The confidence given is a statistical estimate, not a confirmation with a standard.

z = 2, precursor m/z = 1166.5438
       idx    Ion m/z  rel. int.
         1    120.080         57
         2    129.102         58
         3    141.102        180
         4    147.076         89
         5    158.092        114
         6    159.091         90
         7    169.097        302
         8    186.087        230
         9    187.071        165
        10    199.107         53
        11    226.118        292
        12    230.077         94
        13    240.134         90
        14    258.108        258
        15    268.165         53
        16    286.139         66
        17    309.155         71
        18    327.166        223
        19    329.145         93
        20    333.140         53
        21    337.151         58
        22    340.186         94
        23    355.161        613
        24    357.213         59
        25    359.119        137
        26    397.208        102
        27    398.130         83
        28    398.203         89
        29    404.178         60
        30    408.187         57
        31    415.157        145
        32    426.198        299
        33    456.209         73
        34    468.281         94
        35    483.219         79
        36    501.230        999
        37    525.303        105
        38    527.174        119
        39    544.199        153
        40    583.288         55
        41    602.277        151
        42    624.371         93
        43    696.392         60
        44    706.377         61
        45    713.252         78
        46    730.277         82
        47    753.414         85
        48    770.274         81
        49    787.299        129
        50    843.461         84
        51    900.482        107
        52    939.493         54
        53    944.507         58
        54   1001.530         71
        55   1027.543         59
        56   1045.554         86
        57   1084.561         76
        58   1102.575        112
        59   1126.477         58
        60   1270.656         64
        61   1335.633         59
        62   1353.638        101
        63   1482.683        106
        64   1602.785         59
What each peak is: [(501.230, "y6"), (355.161, "internal PAGE"), (169.097, "internal PA"), (426.198, "internal PAGEA"), (226.118, "internal PAG"), (258.108, "y3-H2O"), (186.087, "b2"), (327.166, "internal TPAG"), (141.102, "internal PA-CO"), (187.071, "internal GE"), (544.199, "b5"), (602.277, "y7"), (415.157, "b4"), (359.119, "internal NDE"), (787.299, "b7"), (527.174, "b5-NH3"), (158.092, "a2"), (1482.683, "b13"), (397.208, "internal GPLE"), (1353.638, "b12"), (340.186, "internal PLE"), (468.281, "internal PLEK"), (230.077, "internal ND"), (329.145, "internal AGEA"), (159.091, "W immonium"), (147.076, "y2"), (398.130, "b4-NH3"), (730.277, "b6"), (770.274, "b7-NH3"), (483.219, "y6-H2O"), (713.252, "b6-NH3"), (404.178, "y5"), (696.392, "internal PLEKVE"), (1602.785, "y16"), (357.213, "internal EKV"), (1335.633, "y13"), (1126.477, "b10"), (120.080, "F immonium"), (333.140, "y4"), (199.107, "internal TP"), (268.165, "internal GPL")]
Possible identities:
1. NANDEWGPLEKVEFTTPAGEAG - almost certain
Calculated mass: 2331.0655 Da
Share of listed intensity explained: 79%
Backbone bonds with an ion: 14 of 21
Stretches of unproven order: N1-A2, N3-D4, P8-L9, K11-V12, F14-T15, G19-E20, A21-G22

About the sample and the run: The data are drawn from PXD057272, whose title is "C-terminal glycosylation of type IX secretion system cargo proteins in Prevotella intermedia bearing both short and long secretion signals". Source species: Prevotella intermedia ATCC 25611 = DSM 20706. Conditions of this sample: strain: ATCC 25611; medium: brain-heart infusion and tryptic soy broth with hemin, vitamin K and cysteine; time: 24 h growth. The digestion used trypsin. The instrument used was Orbitrap Fusion Lumos.